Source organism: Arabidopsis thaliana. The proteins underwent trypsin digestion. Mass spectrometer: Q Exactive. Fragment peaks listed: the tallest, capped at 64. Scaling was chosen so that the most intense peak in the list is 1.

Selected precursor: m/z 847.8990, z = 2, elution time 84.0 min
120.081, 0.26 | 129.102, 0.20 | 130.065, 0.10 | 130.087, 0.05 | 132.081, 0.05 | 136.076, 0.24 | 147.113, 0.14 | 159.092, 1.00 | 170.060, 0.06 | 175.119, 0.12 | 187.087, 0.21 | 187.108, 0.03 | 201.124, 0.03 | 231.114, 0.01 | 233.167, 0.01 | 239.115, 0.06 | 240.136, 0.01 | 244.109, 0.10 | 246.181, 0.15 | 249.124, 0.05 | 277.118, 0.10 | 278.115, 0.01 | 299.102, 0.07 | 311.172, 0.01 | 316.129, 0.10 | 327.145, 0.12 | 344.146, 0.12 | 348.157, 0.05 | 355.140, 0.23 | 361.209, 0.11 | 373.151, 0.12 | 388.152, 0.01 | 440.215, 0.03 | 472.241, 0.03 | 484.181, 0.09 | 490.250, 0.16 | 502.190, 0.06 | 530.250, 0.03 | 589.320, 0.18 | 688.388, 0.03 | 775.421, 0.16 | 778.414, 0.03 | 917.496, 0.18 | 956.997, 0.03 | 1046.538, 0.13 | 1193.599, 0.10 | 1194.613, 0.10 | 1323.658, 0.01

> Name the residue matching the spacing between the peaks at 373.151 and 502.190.
The distance between the peaks is 129.039, which fits the residue mass of glutamate (E), 129.043.

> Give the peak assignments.
147.113 is y1 +K, 246.181 is y2 +V, 361.209 is y3 +D, 490.250 is y4 +E, 589.320 is y5 +V, 688.388 is y6 +V, 775.421 is y7 +S, 917.496 is y9 +AA, 1046.538 is y10 +E, 1193.599 is y11 +F, 373.151 is b3 +EGW, 502.190 is b4 +E, 129.102 is y1-H2O, 130.087 is y1-NH3, 472.241 is y4-H2O, 355.140 is b3-H2O, 484.181 is b4-H2O, 187.108 is int. SV, 244.109 is int. GW, 249.124 is int. EF-CO, 277.118 is int. EF, 316.129 is int. WE, 344.146 is int. VED, 348.157 is int. FEA, 120.081 is imm(F), 159.092 is imm(W)

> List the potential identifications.
1) EGWEFEAASVVEDVK | 0.99

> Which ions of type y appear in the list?
y1, y2, y3, y4, y5, y6, y7, y9, y10 and y11.

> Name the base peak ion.
m/z 159.092 = imm(W); the immonium ion of tryptophan.

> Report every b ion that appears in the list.
b3 and b4.